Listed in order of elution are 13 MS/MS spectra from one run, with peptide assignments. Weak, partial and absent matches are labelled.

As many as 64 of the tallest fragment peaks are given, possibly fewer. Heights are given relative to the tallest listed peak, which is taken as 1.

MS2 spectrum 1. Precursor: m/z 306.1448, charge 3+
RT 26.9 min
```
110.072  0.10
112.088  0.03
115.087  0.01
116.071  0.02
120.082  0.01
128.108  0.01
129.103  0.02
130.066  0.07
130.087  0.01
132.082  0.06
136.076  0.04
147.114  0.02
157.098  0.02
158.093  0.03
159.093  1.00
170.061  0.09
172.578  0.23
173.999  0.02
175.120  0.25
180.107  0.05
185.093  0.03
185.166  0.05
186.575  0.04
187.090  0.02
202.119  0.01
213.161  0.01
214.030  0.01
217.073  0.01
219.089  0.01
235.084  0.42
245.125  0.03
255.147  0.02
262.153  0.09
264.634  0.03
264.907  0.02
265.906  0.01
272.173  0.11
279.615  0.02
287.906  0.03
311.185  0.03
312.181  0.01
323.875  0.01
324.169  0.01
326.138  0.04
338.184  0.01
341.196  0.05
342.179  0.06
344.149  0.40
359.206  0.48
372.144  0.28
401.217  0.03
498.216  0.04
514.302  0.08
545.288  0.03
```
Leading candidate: HN[Ammonia-loss]HWPSR, moderate, 70%
Annotation: 175.12 (y1+) | 262.15 (y2+) | 359.21 (y3+) | 180.11 (y3++) | 545.29 (y4+) | 235.08 (b2+) | 372.14 (b3+) | 186.58 (b3++) | 279.62 (b4++) | 158.09 (y1-NH3+) | 245.13 (y2-NH3+) | 341.20 (y3-H2O+) | 342.18 (y3-NH3+) | 264.63 (y4-NH3++) | 217.07 (b2-H2O+) | 344.15 (a3+) | 157.10 (PS-CO internal) | 185.09 (PS internal) | 110.07 (immonium H) | 112.09 (immonium R-NH3) | 159.09 (immonium W)

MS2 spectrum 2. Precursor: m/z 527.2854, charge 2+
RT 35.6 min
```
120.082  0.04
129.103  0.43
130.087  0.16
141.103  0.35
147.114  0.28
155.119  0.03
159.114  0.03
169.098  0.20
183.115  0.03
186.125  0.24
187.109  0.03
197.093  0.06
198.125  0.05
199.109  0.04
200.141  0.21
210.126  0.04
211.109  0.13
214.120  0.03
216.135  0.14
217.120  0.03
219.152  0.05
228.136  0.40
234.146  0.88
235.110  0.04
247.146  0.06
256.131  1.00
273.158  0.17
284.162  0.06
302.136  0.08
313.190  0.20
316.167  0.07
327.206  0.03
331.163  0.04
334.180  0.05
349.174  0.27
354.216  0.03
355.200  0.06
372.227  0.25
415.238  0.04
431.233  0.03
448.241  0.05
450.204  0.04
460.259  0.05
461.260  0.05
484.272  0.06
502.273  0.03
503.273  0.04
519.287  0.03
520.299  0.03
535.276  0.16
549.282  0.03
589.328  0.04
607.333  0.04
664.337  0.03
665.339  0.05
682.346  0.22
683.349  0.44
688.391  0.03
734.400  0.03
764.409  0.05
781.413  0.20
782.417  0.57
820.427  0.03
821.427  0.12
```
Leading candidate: SK[Carbamidomethyl]VFSVDSK, low, 60% / [Carbamidomethyl]-SKVFSVDSK, very low, 15%
These differ only in where the modification sits.
Annotation, taking the likeliest candidate: 147.11 (y1+) | 234.15 (y2+) | 349.17 (y3+) | 448.24 (y4+) | 535.28 (y5+) | 682.35 (y6+) | 781.41 (y7+) | 273.16 (b2+) | 372.23 (b3+) | 820.43 (b7+) | 129.10 (y1-H2O+) | 130.09 (y1-NH3+) | 216.14 (y2-H2O+) | 217.12 (y2-NH3+) | 331.16 (y3-H2O+) | 664.34 (y6-H2O+) | 256.13 (b2-NH3+) | 354.22 (b3-H2O+) | 355.20 (b3-NH3+) | 502.27 (b4-NH3+) | 159.11 (SV-CO internal) | 169.10 (SV-H2O internal) | 187.11 (SV internal) | 219.15 (VF-CO internal) | 235.11 (FS internal) | 247.15 (VF internal) | 302.14 (SVD internal) | 316.17 (VFS-H2O internal) | 334.18 (VFS internal) | 120.08 (immonium F)

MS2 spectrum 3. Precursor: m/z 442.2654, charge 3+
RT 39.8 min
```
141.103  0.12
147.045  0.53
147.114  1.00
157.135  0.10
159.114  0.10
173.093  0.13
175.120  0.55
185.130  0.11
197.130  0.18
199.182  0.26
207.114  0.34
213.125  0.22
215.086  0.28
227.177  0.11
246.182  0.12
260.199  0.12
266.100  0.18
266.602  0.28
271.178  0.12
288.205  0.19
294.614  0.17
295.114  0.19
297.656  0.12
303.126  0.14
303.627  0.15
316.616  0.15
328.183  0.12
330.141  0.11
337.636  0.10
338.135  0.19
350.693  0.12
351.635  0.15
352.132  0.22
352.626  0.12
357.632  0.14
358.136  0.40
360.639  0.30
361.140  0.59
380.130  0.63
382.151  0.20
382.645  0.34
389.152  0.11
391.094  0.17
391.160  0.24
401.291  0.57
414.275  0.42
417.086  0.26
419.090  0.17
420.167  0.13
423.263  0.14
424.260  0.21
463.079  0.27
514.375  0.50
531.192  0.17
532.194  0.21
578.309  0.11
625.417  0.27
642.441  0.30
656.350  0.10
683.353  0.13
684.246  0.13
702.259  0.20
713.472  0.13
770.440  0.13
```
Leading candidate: HSK[Carbamidomethyl]TTAQILIR, low, 45% / H[Carbamidomethyl]SKTTAQILIR, very low, 20%
These differ only in where the modification sits.
Annotation, taking the likeliest candidate: 175.12 (y1+) | 288.21 (y2+) | 401.29 (y3+) | 514.38 (y4+) | 642.44 (y5+) | 713.47 (y6+) | 683.35 (b6+) | 271.18 (y2-NH3+) | 297.66 (b5-H2O++)

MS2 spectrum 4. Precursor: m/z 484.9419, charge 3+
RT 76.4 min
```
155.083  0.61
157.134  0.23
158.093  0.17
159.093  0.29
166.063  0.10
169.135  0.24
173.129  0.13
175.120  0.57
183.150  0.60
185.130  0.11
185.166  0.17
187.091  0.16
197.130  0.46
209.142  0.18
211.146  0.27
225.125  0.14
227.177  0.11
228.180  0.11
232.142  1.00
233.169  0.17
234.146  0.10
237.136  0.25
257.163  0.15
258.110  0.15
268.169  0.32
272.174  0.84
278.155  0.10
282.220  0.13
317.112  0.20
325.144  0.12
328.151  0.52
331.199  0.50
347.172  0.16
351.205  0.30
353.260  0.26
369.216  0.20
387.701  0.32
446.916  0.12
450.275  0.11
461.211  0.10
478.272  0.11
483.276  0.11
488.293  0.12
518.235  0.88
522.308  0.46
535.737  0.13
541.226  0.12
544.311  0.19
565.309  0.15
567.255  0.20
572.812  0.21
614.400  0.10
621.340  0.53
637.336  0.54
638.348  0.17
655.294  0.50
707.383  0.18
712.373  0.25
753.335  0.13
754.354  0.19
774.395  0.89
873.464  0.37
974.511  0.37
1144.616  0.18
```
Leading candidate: LPPGLTVHDAYIR with an M+1 precursor, very high, 99%
Annotation: 175.12 (y1+) | 522.31 (y4+) | 637.34 (y5+) | 774.40 (y6+) | 387.70 (y6++) | 873.46 (y7+) | 974.51 (y8+) | 1144.62 (y10+) | 572.81 (y10++) | 621.34 (y11++) | 446.92 (y12+++) | 211.15 (b2+) | 158.09 (y1-NH3+) | 183.15 (a2+) | 268.17 (PGL internal) | 369.22 (PGLT internal)

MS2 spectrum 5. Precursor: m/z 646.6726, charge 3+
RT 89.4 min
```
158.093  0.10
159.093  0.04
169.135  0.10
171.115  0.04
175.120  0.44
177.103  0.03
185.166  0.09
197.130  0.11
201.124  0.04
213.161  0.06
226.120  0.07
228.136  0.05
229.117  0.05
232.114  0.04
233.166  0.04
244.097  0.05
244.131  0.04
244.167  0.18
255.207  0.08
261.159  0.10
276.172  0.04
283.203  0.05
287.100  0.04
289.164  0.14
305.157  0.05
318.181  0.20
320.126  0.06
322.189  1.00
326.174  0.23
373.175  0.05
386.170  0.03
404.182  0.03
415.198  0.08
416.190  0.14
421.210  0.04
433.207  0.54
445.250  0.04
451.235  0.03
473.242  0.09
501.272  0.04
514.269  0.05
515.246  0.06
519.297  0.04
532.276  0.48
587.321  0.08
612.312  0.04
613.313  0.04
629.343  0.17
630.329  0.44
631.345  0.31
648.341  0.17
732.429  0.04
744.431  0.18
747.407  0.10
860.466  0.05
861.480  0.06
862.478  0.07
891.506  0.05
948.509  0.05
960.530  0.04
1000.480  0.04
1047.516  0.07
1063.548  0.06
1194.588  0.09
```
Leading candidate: FKGSVEVQDGFLVVN[Deamidated]GNK, very high, 99%
Annotation: 261.16 (y2+) | 318.18 (y3+) | 433.21 (y4+) | 532.28 (y5+) | 631.35 (y6+) | 744.43 (y7+) | 891.51 (y8+) | 1063.55 (y10+) | 276.17 (b2+) | 519.30 (b5+) | 648.34 (b6+) | 747.41 (b7+) | 1047.52 (b10+) | 1194.59 (b11+) | 244.13 (y2-NH3+) | 415.20 (y4-H2O+) | 515.25 (y5-NH3+) | 158.09 (b3-H2O++) | 630.33 (b6-H2O+) | 185.17 (LV-CO internal) | 213.16 (LV internal) | 228.14 (VQ internal) | 244.10 (QD internal) | 287.10 (N[Deamidated]GN internal) | 320.13 (DGF internal) | 373.18 (GSVE internal) | 386.17 (VN[Deamidated]GN internal)

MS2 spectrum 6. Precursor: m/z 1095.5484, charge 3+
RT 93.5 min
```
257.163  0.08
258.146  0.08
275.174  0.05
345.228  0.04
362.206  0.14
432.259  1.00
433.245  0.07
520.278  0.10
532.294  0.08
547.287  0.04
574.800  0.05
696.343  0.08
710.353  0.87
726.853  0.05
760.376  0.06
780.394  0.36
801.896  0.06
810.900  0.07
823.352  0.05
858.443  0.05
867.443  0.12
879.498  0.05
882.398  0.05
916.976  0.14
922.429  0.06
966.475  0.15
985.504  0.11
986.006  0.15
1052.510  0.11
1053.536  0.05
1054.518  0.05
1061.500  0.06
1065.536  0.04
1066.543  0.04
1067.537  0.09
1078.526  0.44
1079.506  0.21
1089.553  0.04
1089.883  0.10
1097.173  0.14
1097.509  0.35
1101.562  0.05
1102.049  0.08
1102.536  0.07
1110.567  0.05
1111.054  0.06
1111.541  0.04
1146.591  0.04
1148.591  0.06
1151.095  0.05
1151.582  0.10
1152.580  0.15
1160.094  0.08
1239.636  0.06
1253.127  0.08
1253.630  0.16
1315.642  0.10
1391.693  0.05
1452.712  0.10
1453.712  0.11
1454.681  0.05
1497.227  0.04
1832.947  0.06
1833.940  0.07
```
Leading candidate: FRVEPLHPD[Carbamidomethyl]QDQTLVHYSVWPYSASQK, low, 55% / FRVEPLH[Carbamidomethyl]PDQDQTLVHYSVWPYSASQK, very low, 15%
These differ only in where the modification sits.
Annotation, taking the likeliest candidate: 275.17 (y2+) | 362.21 (y3+) | 433.25 (y4+) | 520.28 (y5+) | 780.39 (y7+) | 966.48 (y8+) | 1065.54 (y9+) | 1152.58 (y10+) | 1315.64 (y11+) | 1452.71 (y12+) | 726.85 (y12++) | 532.29 (b4+) | 879.50 (b7+) | 1148.59 (b9+) | 574.80 (b9++) | 1391.69 (b11+) | 696.34 (b11++) | 760.38 (b12++) | 810.90 (b13++) | 867.44 (b14++) | 1832.95 (b15+) | 916.98 (b15++) | 985.50 (b16++) | 1110.57 (b18++) | 1160.09 (b19++) | 1253.13 (b20++) | 257.16 (y2-H2O+) | 258.15 (y2-NH3+) | 801.90 (b13-H2O++) | 858.44 (b14-H2O++) | 1101.56 (b18-H2O++) | 1102.05 (b18-NH3++) | 1151.10 (b19-H2O++) | 1151.58 (b19-NH3++) | 1453.71 (b24-NH3++) | 1497.23 (b25-NH3++) | 1089.55 (p-H2O+++) | 1089.88 (p-NH3+++) | 986.01 (b16++ 13C) | 1066.54 (y9+ 13C) | 1253.63 (b20++ 13C) | 1833.94 (b15+ 13C)

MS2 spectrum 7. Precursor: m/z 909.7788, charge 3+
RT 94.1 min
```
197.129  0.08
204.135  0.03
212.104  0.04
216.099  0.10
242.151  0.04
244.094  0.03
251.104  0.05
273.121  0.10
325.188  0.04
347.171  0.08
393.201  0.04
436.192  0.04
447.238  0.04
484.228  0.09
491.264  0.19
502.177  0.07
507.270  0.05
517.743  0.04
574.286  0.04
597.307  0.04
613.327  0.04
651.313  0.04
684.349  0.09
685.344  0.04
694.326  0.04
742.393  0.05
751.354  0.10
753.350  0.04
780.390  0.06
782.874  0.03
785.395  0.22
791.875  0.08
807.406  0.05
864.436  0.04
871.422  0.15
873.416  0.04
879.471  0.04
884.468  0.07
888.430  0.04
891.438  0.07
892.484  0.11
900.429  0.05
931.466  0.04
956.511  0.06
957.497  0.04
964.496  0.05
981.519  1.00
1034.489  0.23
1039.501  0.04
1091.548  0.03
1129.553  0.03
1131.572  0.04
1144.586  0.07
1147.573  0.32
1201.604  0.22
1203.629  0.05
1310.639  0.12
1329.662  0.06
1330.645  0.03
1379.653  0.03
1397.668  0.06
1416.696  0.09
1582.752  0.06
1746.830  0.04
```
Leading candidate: KGADQLEEYLYSQGYPVTSIHGDR with an M+1 precursor, very high, 99%
Annotation: 347.17 (y3+) | 484.23 (y4+) | 597.31 (y5+) | 684.35 (y6+) | 785.40 (y7+) | 393.20 (y7++) | 884.47 (y8+) | 981.52 (y9+) | 491.26 (y9++) | 1144.59 (y10+) | 1201.60 (y11+) | 1329.66 (y12+) | 1416.70 (y13+) | 613.33 (b6+) | 871.42 (b8+) | 1034.49 (b9+) | 517.74 (b9++) | 1147.57 (b10+) | 574.29 (b10++) | 1310.64 (b11+) | 1397.67 (b12+) | 1582.75 (b14+) | 791.88 (b14++) | 873.42 (b15++) | 273.12 (y2-NH3+) | 964.50 (y9-NH3+) | 1129.55 (b10-H2O+) | 1379.65 (b12-H2O+) | 782.87 (b14-H2O++) | 197.13 (PV internal) | 216.10 (SQ internal) | 242.15 (QL internal) | 244.09 (DQ internal) | 251.10 (YS internal)

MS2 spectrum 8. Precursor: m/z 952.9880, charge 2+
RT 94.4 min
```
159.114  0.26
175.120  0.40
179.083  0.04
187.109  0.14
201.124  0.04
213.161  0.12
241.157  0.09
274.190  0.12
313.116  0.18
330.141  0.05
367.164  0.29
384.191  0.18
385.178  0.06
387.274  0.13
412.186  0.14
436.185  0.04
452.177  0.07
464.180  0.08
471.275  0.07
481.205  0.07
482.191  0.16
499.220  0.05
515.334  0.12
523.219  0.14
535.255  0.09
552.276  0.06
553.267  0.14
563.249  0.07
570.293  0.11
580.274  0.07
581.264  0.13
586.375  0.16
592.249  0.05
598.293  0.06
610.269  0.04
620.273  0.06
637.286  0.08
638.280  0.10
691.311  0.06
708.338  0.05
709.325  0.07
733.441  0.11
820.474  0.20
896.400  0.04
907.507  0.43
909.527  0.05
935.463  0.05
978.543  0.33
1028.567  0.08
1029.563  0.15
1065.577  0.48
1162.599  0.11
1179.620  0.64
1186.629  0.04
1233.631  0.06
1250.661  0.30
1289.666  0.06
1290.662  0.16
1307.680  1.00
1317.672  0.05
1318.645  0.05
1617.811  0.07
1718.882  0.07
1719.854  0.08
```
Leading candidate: SVTN[Ammonia-loss]NVGANSASSFAQLVR, very low, 25% / SVTNN[Ammonia-loss]VGANSASSFAQLVR, very low, 10%
These differ only in where the modification sits.
Annotation, taking the likeliest candidate: 175.12 (y1+) | 274.19 (y2+) | 387.27 (y3+) | 515.33 (y4+) | 586.38 (y5+) | 733.44 (y6+) | 820.47 (y7+) | 907.51 (y8+) | 978.54 (y9+) | 1065.58 (y10+) | 1179.62 (y11+) | 1250.66 (y12+) | 1307.68 (y13+) | 1617.81 (y16+) | 187.11 (b2+) | 385.18 (b4+) | 499.22 (b5+) | 598.29 (b6+) | 1162.60 (y11-NH3+) | 1233.63 (y12-NH3+) | 1289.67 (y13-H2O+) | 1290.66 (y13-NH3+) | 367.16 (b4-H2O+) | 481.21 (b5-H2O+) | 482.19 (b5-NH3+) | 580.27 (b6-H2O+) | 581.26 (b6-NH3+) | 638.28 (b7-NH3+) | 708.34 (b8-H2O+) | 709.33 (b8-NH3+) | 159.11 (a2+) | 570.29 (a6+) | 201.12 (VT internal) | 213.16 (LV internal) | 313.12 (TN[Ammonia-loss]N internal) | 330.14 (GANS internal) | 412.19 (VTN[Ammonia-loss]N internal)

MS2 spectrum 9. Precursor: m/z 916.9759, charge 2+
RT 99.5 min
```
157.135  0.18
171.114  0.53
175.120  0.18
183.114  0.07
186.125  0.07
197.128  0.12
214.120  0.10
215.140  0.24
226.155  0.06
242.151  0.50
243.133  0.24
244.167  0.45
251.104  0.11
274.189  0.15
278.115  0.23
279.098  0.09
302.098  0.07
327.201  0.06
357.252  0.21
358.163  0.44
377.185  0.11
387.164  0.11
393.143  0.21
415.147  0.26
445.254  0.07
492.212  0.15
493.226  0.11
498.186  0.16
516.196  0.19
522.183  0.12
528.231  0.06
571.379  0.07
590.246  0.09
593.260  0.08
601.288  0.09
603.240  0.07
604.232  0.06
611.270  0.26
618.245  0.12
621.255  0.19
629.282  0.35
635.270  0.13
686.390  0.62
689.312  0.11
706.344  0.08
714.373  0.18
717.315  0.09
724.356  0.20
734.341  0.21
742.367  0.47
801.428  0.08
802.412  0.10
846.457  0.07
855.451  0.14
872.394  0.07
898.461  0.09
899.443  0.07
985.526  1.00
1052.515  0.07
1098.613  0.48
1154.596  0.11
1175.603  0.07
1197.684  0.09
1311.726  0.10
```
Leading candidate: IEDYNVLPSDDTILPK with an M+1 precursor, very high, 99%
Annotation: 244.17 (y2+) | 357.25 (y3+) | 571.38 (y5+) | 985.53 (y9+) | 1098.61 (y10+) | 1197.68 (y11+) | 1311.73 (y12+) | 243.13 (b2+) | 358.16 (b3+) | 635.27 (b5+) | 734.34 (b6+) | 226.16 (y2-H2O+) | 618.25 (b5-NH3+) | 717.32 (b6-NH3+) | 215.14 (a2+) | 706.34 (a6+) | 377.19 (YNV internal) | 393.14 (DYN internal) | 415.15 (PSDD internal) | 492.21 (DYNV internal) | 516.20 (PSDDT internal) | 522.18 (EDYN internal) | 629.28 (PSDDTI internal)

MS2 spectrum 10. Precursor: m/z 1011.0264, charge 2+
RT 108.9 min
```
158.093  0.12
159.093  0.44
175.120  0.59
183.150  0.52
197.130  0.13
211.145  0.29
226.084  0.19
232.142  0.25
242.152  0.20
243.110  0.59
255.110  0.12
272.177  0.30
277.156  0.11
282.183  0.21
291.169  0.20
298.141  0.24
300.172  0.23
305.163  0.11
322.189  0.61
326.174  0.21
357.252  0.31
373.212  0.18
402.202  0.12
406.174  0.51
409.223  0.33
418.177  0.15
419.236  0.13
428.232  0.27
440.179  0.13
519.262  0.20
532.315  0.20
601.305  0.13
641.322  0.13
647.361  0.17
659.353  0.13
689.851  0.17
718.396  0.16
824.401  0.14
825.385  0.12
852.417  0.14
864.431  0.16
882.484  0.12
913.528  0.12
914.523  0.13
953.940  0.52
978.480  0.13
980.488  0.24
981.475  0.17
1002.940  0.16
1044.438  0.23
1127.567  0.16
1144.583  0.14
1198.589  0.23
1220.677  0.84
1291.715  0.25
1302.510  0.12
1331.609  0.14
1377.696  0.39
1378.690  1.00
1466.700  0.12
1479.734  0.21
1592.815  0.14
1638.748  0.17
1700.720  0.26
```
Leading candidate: WLQLTPHDDLIYTTFR with an M+2 precursor, moderate, 65%
Annotation: 175.12 (y1+) | 322.19 (y2+) | 913.53 (y7+) | 1377.70 (y11+) | 300.17 (b2+) | 428.23 (b3+) | 158.09 (y1-NH3+) | 305.16 (y2-NH3+) | 601.31 (b10-H2O++) | 272.18 (a2+) | 159.09 (immonium W) | 914.52 (y7+ 13C) | 1378.69 (y11+ 13C)

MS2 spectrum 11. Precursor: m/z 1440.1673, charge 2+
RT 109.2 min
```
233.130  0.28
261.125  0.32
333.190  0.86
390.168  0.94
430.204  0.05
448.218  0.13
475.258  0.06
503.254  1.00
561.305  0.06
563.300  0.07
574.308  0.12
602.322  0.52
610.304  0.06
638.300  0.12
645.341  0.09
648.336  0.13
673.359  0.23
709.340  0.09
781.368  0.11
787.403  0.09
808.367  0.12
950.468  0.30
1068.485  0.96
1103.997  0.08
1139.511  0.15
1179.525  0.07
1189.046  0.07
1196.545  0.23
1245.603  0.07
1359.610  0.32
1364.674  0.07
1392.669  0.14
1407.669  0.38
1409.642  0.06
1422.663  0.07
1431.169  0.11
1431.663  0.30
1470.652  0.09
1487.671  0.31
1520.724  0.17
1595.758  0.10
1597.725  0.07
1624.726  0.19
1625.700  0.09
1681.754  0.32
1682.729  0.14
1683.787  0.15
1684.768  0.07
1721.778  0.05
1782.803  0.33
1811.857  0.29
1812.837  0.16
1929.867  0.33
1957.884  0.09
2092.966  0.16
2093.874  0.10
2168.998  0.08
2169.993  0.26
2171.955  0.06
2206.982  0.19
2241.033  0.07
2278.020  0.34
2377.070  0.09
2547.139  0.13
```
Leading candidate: [Delta:H(2)C(2)]-AYELVANYFTGHQYQPYC[Carbamidomethyl]SIDGTR, high, 90%
Annotation: 333.19 (y3+) | 448.22 (y4+) | 561.31 (y5+) | 648.34 (y6+) | 808.37 (y7+) | 1068.49 (y9+) | 1196.55 (y10+) | 1359.61 (y11+) | 1487.67 (y12+) | 1624.73 (y13+) | 1681.75 (y14+) | 1782.80 (y15+) | 1929.87 (y16+) | 2206.98 (y18+) | 1104.00 (y18++) | 2278.02 (y19+) | 1139.51 (y19++) | 2377.07 (y20+) | 1189.05 (y20++) | 261.13 (b2+) | 390.17 (b3+) | 503.25 (b4+) | 602.32 (b5+) | 673.36 (b6+) | 787.40 (b7+) | 950.47 (b8+) | 1392.67 (b12+) | 1520.72 (b13+) | 1683.79 (b14+) | 1811.86 (b15+) | 2547.14 (b21+) | 430.20 (y4-H2O+) | 1179.53 (y10-NH3+) | 1470.65 (y12-NH3+) | 233.13 (a2+) | 475.26 (a4+) | 1364.67 (a12+) | 1431.17 (p-H2O++) | 1431.66 (p-NH3++)

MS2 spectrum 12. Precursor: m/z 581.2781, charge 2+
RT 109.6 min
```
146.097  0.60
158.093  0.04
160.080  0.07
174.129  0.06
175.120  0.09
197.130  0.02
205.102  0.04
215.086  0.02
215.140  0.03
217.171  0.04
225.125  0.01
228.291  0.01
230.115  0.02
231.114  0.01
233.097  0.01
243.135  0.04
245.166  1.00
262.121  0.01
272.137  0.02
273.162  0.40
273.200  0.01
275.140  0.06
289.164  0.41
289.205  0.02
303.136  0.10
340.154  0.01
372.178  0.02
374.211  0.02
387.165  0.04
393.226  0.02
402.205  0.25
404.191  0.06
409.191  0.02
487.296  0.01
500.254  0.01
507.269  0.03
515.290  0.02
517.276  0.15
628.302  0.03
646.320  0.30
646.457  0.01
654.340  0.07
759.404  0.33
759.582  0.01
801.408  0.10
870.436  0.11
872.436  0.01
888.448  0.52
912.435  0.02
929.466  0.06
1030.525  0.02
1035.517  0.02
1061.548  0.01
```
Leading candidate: MTQFFNFAR, high, 90%
Annotation: 175.12 (y1+) | 393.23 (y3+) | 507.27 (y4+) | 654.34 (y5+) | 801.41 (y6+) | 929.47 (y7+) | 1030.53 (y8+) | 233.10 (b2+) | 158.09 (y1-NH3+) | 912.44 (y7-NH3+) | 215.09 (b2-H2O+) | 205.10 (a2+)

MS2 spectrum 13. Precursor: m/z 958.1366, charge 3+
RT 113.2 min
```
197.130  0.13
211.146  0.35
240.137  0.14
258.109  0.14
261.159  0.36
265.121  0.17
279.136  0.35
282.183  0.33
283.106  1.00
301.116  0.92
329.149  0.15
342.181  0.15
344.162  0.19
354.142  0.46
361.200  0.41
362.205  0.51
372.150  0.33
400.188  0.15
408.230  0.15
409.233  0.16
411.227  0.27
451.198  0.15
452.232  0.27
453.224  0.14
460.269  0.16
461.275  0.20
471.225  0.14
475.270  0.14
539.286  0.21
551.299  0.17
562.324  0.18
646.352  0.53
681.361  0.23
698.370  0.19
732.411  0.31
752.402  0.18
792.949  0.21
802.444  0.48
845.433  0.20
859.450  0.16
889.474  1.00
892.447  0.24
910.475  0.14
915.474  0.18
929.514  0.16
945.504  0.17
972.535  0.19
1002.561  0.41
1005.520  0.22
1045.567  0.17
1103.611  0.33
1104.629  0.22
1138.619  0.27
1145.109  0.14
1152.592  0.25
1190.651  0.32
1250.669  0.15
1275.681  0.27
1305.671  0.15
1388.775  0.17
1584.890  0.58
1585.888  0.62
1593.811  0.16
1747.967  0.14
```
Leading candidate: KQAFASVC[Carbamidomethyl]LFGEDNN[Deamidated]STISGVWVWR, moderate, 80% / KQAFASVC[Carbamidomethyl]LFGEDN[Deamidated]NSTISGVWVWR, very low, 5%
Annotation, taking the likeliest candidate: 361.20 (y2+) | 460.27 (y3+) | 646.35 (y4+) | 802.44 (y6+) | 889.47 (y7+) | 1002.56 (y8+) | 1103.61 (y9+) | 1190.65 (y10+) | 1305.67 (y11+) | 475.27 (b4+) | 732.41 (b7+) | 892.45 (b8+) | 1005.52 (b9+) | 1152.59 (b10+) | 240.14 (b2-NH3+)

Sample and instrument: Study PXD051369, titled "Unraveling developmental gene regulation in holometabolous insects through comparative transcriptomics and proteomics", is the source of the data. The sample was prepared from Bombyx mori. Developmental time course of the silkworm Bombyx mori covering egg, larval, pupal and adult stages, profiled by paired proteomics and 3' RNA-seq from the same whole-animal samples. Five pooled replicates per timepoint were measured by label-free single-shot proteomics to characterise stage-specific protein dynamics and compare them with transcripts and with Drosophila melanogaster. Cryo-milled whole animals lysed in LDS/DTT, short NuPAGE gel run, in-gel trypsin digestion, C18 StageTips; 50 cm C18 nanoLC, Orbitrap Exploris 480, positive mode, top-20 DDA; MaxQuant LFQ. Sample details: material: whole animal; time: egg, freshly laid (white); stage: egg. The digest was prepared with trypsin. Spectra were recorded on Orbitrap Exploris 480 using HCD fragmentation.